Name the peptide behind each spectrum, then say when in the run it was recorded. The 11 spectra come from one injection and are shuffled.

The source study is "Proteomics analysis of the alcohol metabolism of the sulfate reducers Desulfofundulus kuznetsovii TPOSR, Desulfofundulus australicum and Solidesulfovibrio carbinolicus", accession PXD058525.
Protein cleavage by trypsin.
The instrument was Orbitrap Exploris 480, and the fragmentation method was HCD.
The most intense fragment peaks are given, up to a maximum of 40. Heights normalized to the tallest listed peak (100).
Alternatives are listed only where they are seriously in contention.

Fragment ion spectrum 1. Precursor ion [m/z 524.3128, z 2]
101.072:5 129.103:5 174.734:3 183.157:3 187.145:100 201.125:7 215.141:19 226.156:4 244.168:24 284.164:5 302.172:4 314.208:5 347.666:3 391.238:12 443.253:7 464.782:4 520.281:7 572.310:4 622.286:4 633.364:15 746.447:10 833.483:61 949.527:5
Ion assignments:
244.168  y(2) +PK
391.238  y(3) +F
520.281  y(4) +E
633.364  y(5) +L
746.447  y(6) +L
833.483  y(7) +S
215.141  b(2) +TL
302.172  b(3) +S
129.103  y(1)-H2O
226.156  y(2)-H2O
464.782  y(8)-H2O 2+
284.164  b(3)-H2O
187.145  a(2)
201.125  internal-LS
314.208  internal-LSL
443.253  internal-SLLE
Call: TLSLLEFPK
Reliability: very strong, 99%
Alternative assignments: none close
tR = 34.2 min

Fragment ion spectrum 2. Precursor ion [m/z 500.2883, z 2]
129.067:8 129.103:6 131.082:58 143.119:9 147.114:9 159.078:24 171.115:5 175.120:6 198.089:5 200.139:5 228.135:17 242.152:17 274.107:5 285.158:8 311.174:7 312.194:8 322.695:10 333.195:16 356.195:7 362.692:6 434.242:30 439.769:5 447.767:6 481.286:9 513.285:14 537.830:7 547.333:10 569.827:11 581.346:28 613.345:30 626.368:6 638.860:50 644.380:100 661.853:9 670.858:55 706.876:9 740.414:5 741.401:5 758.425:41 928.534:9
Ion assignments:
147.114  y(1) +K
333.195  y(2) +W
434.242  y(3) +T
547.333  y(4) +I
644.380  y(5) +P
322.695  y(5) 2+
758.425  y(6) +N
928.534  y(8) +GL
129.067  b(2) +AG
242.152  b(3) +L
356.195  b(4) +N
129.103  y(1)-H2O
626.368  y(5)-H2O
740.414  y(6)-H2O
741.401  y(6)-NH3
143.119  internal-GL-CO
171.115  internal-GL
200.139  internal-LN-CO
228.135  internal-LN
285.158  internal-GLN
312.194  internal-PIT
Call: AGLNPITWK
Reliability: very strong, 99%
Alternative assignments: none close
tR = 27.2 min

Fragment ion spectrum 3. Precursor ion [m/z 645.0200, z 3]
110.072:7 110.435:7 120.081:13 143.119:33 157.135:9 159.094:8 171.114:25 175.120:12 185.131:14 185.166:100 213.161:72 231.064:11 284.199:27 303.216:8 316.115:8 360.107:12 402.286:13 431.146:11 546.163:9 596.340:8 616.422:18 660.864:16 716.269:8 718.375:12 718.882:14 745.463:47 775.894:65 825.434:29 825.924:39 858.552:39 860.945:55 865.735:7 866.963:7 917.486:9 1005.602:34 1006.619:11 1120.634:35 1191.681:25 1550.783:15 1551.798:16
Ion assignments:
175.120  y(1) +R
303.216  y(2) +K
402.286  y(3) +V
616.422  y(5) +TL
745.463  y(6) +E
858.552  y(7) +I
1005.602  y(8) +F
1120.634  y(9) +D
1191.681  y(10) +A
596.340  y(10) 2+
660.864  y(11) 2+ +E
718.375  y(12) 2+ +D
1550.783  y(13) +D
775.894  y(13) 2+
825.434  y(14) 2+ +V
860.945  y(15) 2+ +A
917.486  y(16) 2+ +L
213.161  b(2) +VL
284.199  b(3) +A
185.166  a(2)
143.119  internal-AV-CO
157.135  internal-LA-CO
171.114  internal-AV
185.131  internal-LA
231.064  internal-DD
316.115  internal-DEA
360.107  internal-DDE
431.146  internal-DDEA
120.081  immonium F
718.882  y(12) 2+ iso1
1551.798  y(13) iso1
Call: VLAVDDEADFIETLVKR
Reliability: very strong, 99%
Alternative assignments: none close
tR = 40.4 min

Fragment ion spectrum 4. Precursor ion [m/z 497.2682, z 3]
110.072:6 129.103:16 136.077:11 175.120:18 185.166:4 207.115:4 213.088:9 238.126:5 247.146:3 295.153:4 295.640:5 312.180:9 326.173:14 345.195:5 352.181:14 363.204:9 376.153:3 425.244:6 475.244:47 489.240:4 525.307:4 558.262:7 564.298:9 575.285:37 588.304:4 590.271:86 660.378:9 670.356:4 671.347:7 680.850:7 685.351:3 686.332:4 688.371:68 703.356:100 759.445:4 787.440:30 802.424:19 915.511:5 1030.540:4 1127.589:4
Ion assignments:
175.120  y(1) +R
312.180  y(2) +H
475.244  y(3) +Y
238.126  y(3) 2+
590.271  y(4) +D
295.640  y(4) 2+
703.356  y(5) +I
352.181  y(5) 2+
802.424  y(6) +V
915.511  y(7) +L
1030.540  y(8) +D
1127.589  y(9) +P
564.298  y(9) 2+
363.204  b(3) +KAY
575.285  b(5) +PD
688.371  b(6) +L
787.440  b(7) +V
295.153  y(2)-NH3
685.351  y(5)-H2O
686.332  y(5)-NH3
345.195  b(3)-H2O
558.262  b(5)-NH3
670.356  b(6)-H2O
671.347  b(6)-NH3
660.378  a(6)
759.445  a(7)
213.088  internal-PD
326.173  internal-PDL
376.153  internal-YPD
425.244  internal-PDLV
489.240  internal-YPDL
110.072  immonium H
136.077  immonium Y
Call: KAYPDLVIDYHR
Reliability: very strong, 99%
Alternative assignments: none close
tR = 21.3 min

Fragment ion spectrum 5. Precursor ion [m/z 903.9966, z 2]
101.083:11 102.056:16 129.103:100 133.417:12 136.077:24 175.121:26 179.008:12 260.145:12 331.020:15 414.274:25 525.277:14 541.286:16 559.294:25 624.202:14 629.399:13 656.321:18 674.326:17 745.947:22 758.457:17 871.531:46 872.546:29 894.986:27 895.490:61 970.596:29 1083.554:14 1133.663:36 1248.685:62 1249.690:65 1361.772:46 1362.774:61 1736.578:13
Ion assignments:
175.121  y(1) +R
629.399  y(5)
758.457  y(6) +E
871.531  y(7) +I
970.596  y(8) +V
1133.663  y(9) +Y
1248.685  y(10) +D
1361.772  y(11) +L
559.294  b(5)
674.326  b(6) +D
525.277  b(9) 2+ +YVI
541.286  b(5)-H2O
656.321  b(6)-H2O
102.056  a(1)
894.986  parent-H2O 2+
895.490  parent-NH3 2+
260.145  internal-MK
136.077  immonium Y
1249.690  y(10) iso1
1362.774  y(11) iso1
Call: EGMKLDYVIEILLDR
Reliability: very strong, 99%
Alternative assignments: none close
tR = 49.9 min

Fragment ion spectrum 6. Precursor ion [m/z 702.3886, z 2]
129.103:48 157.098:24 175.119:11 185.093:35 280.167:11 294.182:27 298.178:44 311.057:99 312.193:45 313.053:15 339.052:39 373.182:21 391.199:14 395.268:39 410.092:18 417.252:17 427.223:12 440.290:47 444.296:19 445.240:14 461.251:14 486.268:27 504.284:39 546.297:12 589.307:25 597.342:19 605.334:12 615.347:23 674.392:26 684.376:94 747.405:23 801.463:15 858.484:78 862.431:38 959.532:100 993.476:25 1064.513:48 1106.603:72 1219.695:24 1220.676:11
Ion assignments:
175.119  y(1) +R
461.251  y(5)
589.307  y(6) +Q
801.463  y(8) +VI
858.484  y(9) +G
959.532  y(10) +T
1106.603  y(11) +F
1219.695  y(12) +L
185.093  b(2) +SP
298.178  b(3) +L
546.297  b(5) +FT
280.167  b(3)-H2O
684.376  b(7)-H2O
157.098  a(2)
Call: SPLFTGVIQGTGAR
Reliability: very strong, 99%
Alternative assignments: none close
tR = 27.8 min

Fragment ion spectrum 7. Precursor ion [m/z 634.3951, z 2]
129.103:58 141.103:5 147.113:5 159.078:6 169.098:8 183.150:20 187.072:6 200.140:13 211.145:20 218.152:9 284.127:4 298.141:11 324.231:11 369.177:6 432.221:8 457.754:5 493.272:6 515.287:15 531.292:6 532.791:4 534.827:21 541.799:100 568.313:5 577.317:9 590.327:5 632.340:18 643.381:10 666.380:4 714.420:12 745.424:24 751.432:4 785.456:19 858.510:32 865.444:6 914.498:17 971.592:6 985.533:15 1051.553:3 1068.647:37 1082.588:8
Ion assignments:
147.113  y(1) +K
432.221  y(4) +GNN
531.292  y(5) +V
632.340  y(6) +T
745.424  y(7) +I
858.510  y(8) +I
971.592  y(9) +I
1068.647  y(10) +P
534.827  y(10) 2+
200.140  b(2) +AK
129.103  y(1)-H2O
324.231  internal-PII
Call: AKPIIITVGNNK
Reliability: very strong, 99%
Alternative assignments: none close
tR = 14.8 min

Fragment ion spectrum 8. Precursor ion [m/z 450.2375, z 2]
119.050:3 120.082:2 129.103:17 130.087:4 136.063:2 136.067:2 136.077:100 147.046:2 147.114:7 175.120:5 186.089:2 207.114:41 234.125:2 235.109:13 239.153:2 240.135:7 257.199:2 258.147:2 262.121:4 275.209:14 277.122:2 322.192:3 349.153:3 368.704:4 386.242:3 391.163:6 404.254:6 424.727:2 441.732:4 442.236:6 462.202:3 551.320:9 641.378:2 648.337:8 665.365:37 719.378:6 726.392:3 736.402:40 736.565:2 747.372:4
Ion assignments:
147.114  y(1) +K
275.209  y(2) +K
404.254  y(3) +E
551.320  y(4) +F
665.365  y(5) +N
736.402  y(6) +A
368.704  y(6) 2+
235.109  b(2) +YA
349.153  b(3) +N
129.103  y(1)-H2O
130.087  y(1)-NH3
257.199  y(2)-H2O
386.242  y(3)-H2O
648.337  y(5)-NH3
719.378  y(6)-NH3
207.114  a(2)
186.089  internal-AN
234.125  internal-NF-CO
240.135  internal-EK-H2O
258.147  internal-EK
262.121  internal-NF
277.122  internal-FE
391.163  internal-NFE
462.202  internal-ANFE
120.082  immonium F
136.077  immonium Y
Call: YANFEKK
Reliability: very strong, 99%
Alternative assignments: none close
tR = 7.3 min

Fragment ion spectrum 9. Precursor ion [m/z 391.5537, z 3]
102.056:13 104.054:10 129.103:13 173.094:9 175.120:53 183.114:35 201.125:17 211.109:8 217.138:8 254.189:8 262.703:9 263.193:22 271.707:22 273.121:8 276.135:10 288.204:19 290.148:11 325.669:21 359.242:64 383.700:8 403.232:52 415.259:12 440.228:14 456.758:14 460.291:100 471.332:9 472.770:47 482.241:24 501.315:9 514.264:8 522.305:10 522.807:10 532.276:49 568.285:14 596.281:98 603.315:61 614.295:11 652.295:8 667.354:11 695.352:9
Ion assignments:
175.120  y(1) +R
288.204  y(2) +I
359.242  y(3) +A
460.291  y(4) +T
415.259  y(7) 2+ +RNV
472.770  y(8) 2+ +D
522.305  y(9) 2+ +V
614.295  b(5)
211.109  b(2)-H2O
482.241  b(4)-H2O
596.281  b(5)-H2O
695.352  b(6)-H2O
102.056  a(1)
201.125  a(2)
173.094  internal-TA
522.807  y(9) 2+ iso1
Call: EVDRNVTAIR
Reliability: very strong, 99%
Alternative assignments: none close
Another precursor seems to contribute: KKITVAELDR [z=3] - y(2) 290.148, y(3) 403.232, b(4) 471.332, y(4) 532.276, y(5) 603.315
tR = 10.5 min

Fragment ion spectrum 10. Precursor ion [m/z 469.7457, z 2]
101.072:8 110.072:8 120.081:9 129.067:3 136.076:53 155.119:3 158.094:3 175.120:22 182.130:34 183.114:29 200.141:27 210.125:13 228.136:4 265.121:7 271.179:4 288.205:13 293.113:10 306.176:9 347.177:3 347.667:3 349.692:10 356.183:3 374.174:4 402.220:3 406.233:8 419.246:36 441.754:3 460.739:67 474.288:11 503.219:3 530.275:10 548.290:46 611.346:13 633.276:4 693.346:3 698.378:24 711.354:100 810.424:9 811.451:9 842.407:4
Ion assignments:
175.120  y(1) +R
288.205  y(2) +L
419.246  y(3) +M
548.290  y(4) +E
711.354  y(5) +Y
356.183  y(5) 2+
810.424  y(6) +V
228.136  b(2) +QV
158.094  y(1)-NH3
271.179  y(2)-NH3
402.220  y(3)-NH3
530.275  y(4)-H2O
693.346  y(5)-H2O
347.177  y(5)-H2O 2+
347.667  y(5)-NH3 2+
210.125  b(2)-H2O
374.174  b(3)-NH3
503.219  b(4)-NH3
633.276  b(5)-H2O
101.072  a(1)
200.141  a(2)
460.739  parent-H2O 2+
265.121  internal-YE-CO
293.113  internal-YE
136.076  immonium Y
Call: QVYEMLR
Reliability: very strong, 99%
Alternative assignments: none close
tR = 20.3 min

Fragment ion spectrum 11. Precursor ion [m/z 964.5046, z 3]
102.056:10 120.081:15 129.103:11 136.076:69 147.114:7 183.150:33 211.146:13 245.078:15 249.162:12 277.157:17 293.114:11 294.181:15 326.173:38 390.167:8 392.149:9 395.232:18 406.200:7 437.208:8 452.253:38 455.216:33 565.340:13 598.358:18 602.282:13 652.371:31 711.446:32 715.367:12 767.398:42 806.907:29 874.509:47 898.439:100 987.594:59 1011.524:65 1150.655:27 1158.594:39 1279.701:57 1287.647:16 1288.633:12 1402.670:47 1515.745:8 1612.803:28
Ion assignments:
147.114  y(1) +K
294.181  y(2) +F
395.232  y(3) +T
452.253  y(4) +G
565.340  y(5) +I
652.371  y(6) +S
767.398  y(7) +D
898.439  y(8) +M
1011.524  y(9) +I
1158.594  y(10) +F
1287.647  y(11) +E
1402.670  y(12) +D
1515.745  y(13) +I
1612.803  y(14) +P
806.907  y(14) 2+
598.358  b(6)
711.446  b(7) +L
874.509  b(8) +Y
987.594  b(9) +L
1150.655  b(10) +Y
1279.701  b(11) +E
129.103  y(1)-H2O
277.157  y(2)-NH3
183.150  internal-PI-CO
211.146  internal-PI
245.078  internal-DE
293.114  internal-YE
326.173  internal-PID
390.167  internal-YEP
392.149  internal-DEF
406.200  internal-LYE
455.216  internal-EPID
602.282  internal-PIDEF
715.367  internal-PIDEFI
102.056  immonium E
120.081  immonium F
136.076  immonium Y
Call: AKGLEVLYLYEPIDEFIMDSIGTFK
Reliability: very strong, 99%
Alternative assignments: none close
tR = 55.5 min